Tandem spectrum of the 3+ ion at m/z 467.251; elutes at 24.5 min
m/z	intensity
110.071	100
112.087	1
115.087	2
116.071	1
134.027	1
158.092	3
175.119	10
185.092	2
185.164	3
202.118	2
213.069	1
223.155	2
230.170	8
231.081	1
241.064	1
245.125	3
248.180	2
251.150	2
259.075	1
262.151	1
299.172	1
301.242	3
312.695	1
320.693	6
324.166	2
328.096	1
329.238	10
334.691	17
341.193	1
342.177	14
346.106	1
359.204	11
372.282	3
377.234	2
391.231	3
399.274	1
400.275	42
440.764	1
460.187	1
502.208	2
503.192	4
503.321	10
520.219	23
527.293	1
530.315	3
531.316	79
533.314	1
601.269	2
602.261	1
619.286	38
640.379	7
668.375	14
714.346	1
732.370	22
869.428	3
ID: no peptide assigned

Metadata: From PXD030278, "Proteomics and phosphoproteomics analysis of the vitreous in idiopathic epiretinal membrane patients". Biological source: Homo sapiens. Experimental condition: material: vitreous humor. For digestion, trypsin was used. Tandem mass spectra were obtained on Orbitrap Exploris 480 by means of HCD fragmentation.